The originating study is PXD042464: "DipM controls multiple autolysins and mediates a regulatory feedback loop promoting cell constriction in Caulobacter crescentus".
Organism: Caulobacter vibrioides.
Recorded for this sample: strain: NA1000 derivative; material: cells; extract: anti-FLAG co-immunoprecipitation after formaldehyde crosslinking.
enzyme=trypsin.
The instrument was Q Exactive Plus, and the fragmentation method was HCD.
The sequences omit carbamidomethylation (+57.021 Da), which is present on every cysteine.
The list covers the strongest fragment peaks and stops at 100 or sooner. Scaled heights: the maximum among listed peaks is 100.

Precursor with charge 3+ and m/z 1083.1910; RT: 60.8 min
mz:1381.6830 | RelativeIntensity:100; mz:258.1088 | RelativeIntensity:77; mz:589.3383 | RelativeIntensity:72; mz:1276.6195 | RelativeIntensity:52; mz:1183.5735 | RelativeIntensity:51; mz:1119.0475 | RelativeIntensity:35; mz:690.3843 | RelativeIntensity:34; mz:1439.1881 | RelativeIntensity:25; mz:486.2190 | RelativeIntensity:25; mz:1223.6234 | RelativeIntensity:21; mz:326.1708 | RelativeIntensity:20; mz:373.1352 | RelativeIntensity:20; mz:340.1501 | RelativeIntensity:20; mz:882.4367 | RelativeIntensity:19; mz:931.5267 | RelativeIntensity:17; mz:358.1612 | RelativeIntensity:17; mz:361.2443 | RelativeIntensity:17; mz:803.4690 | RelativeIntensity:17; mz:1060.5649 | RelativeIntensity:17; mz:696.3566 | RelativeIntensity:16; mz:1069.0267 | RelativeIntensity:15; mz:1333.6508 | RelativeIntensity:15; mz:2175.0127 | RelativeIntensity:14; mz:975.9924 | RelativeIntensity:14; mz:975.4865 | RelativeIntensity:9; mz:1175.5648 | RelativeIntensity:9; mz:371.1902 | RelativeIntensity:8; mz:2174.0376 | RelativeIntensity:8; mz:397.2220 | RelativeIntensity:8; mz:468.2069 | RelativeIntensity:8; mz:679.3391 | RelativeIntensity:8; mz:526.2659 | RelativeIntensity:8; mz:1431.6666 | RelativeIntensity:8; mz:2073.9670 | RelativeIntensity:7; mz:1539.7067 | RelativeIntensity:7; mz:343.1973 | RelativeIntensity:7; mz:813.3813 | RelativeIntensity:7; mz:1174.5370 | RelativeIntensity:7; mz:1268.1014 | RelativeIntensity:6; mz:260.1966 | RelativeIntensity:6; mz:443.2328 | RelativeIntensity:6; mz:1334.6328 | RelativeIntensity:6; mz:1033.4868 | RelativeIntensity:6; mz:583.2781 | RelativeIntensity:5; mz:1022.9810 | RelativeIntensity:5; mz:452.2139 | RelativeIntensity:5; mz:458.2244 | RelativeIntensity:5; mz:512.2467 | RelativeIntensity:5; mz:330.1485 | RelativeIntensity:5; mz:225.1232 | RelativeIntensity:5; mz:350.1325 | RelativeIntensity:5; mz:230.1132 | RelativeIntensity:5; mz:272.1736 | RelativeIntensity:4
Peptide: GAELDPLWETADADRGNNVYEGAITPMTLK [99%]
Error: +0.3 ppm
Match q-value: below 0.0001
Protein's organism: Caulobacter vibrioides
Observed mass: 3246.551 Da
Peak annotations:
y25^2+: 1381.6830
b3: 258.1088
y5: 589.3383
y23^2+: 1276.6195
b11: 1183.5735
y21^2+: 1119.0475
y6: 690.3843
y26^2+: 1439.1881
b5: 486.2190
y11: 1223.6234
LDP internal: 326.1708
ADAD internal: 373.1352
ELD-18 internal: 340.1501
b8: 882.4367
y9: 931.5267
ELD internal: 358.1612
y3: 361.2443
y7: 803.4690
y10: 1060.5649
b7: 696.3566
y18^2+ isotope: 975.9924
y18^2+: 975.4865
b4: 371.1902
PLW internal: 397.2220
b5-18: 468.2069
PLWE internal: 526.2659
a4: 343.1973
y23-17^2+: 1268.1014
y2: 260.1966
ITPM internal: 443.2328
b6: 583.2781
a5: 458.2244
DPLW internal: 512.2467
TPM internal: 330.1485
YEG internal: 350.1325
a3: 230.1132